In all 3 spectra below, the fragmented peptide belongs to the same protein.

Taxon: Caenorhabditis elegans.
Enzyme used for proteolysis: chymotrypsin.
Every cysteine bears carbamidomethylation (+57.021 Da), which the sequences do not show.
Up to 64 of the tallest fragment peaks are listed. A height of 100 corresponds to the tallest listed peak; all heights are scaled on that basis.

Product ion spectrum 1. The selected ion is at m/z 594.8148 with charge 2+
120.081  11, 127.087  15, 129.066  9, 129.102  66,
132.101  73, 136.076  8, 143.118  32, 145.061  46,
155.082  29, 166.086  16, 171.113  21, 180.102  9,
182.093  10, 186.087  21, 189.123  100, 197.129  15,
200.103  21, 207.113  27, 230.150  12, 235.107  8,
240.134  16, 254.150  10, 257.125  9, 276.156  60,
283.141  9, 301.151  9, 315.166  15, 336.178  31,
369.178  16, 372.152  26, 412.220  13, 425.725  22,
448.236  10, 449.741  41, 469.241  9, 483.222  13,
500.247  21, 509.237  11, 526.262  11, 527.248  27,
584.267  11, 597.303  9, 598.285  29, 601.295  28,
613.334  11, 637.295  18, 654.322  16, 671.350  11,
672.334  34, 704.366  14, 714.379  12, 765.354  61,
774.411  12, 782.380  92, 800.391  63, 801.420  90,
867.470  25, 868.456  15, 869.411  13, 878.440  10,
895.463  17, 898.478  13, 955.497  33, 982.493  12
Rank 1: QATKDAGQISGL
Assignment confidence: 0.99
Peaks accounted for:
  189.123 y2
  782.380 b8-H2O
  132.101 y1
  800.391 b8
  276.156 y3
  672.334 b7
  598.285 b6-NH3
  527.248 b5-NH3
  372.152 internal-DAGQ
  200.103 b2
  171.113 y2-H2O
  895.463 b9-H2O
  654.322 b7-H2O
  315.166 internal-KDA
  412.220 b4-NH3
  982.493 b10-H2O
  526.262 b5-H2O
  182.093 b2-H2O
  448.236 b9-H2O²⁺
  301.151 b3
  597.303 b6-H2O
  257.125 internal-AGQ
  283.141 b3-H2O

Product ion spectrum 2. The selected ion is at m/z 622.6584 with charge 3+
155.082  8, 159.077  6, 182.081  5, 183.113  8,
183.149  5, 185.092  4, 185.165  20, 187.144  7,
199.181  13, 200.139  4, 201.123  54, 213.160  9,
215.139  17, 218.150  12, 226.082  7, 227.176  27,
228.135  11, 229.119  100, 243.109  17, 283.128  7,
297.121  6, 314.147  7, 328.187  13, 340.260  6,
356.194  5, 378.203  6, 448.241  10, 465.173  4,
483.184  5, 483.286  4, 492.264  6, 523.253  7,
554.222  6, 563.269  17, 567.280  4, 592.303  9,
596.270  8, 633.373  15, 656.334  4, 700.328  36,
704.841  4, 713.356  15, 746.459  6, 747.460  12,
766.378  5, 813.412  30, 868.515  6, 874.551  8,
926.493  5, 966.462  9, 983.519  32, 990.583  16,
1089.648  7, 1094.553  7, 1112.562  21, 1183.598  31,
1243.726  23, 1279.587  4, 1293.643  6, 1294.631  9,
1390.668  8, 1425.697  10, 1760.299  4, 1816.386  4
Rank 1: VEVINQAEGIIHDTEAK
Assignment confidence: 0.99
Peaks accounted for:
  229.119 b2
  201.123 a2
  700.328 y6
  983.519 y9
  1183.598 y11
  813.412 y7
  227.176 internal-II
  1112.562 y10
  185.165 internal-VI-CO
  563.269 y5
  243.109 internal-NQ
  713.356 y13²⁺
  199.181 internal-II-CO
  328.187 b3
  218.150 y2
  228.135 internal-IN
  448.241 y4
  1425.697 y13
  1294.631 y12-NH3
  213.160 internal-VI
  592.303 y11²⁺
  314.147 internal-NQA
  1094.553 y10-H2O
  1293.643 y12-H2O
  492.264 y9²⁺
  356.194 internal-INQ
  926.493 y8
  483.184 internal-HDTE
  200.139 y2-H2O
  704.841 y13-NH3²⁺
  656.334 y12²⁺

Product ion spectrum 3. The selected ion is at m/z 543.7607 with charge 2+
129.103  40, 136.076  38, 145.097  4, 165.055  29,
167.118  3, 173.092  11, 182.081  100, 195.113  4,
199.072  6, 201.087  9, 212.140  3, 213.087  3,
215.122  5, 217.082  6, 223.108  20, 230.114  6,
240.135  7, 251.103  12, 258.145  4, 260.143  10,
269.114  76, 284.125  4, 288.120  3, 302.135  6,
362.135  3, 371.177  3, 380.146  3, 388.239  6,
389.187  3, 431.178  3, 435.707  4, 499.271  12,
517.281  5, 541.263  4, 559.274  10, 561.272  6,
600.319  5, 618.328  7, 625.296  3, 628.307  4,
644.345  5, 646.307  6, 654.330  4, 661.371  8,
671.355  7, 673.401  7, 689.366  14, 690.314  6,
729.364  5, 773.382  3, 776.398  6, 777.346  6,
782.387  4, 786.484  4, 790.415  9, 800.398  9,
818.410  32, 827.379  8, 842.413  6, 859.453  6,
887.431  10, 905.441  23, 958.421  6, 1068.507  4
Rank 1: KMKETAESY
Assignment confidence: 0.99
Peaks accounted for:
  182.081 y1
  269.114 y2
  136.076 imm(Y)
  818.410 b7
  905.441 b8
  689.366 b6
  251.103 y2-H2O
  499.271 b4-H2O
  173.092 internal-TA
  887.431 b8-H2O
  260.143 b2
  800.398 b7-H2O
  201.087 internal-AE
  790.415 a7
  827.379 y7
  661.371 a6
  671.355 b6-H2O
  240.135 internal-KE-H2O
  618.328 b5
  388.239 b3
  958.421 y8
  199.072 internal-ES-H2O
  217.082 internal-ES
  302.135 internal-ETA
  600.319 b5-H2O
  517.281 b4
  258.145 internal-KE
  145.097 internal-TA-CO
  284.125 internal-ETA-H2O
  389.187 internal-MKE
  371.177 internal-MKE-H2O
  380.146 y3-H2O
  431.178 internal-ETAE
  288.120 internal-AES

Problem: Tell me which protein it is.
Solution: Heat shock protein hsp-6 (hsp-6, P11141).

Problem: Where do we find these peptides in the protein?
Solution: KMKETAESY (151-159), QATKDAGQISGL (181-192), VEVINQAEGIIHDTEAK (558-574).

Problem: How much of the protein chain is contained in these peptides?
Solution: They cover 6% of the protein, 38 of its 657 residues.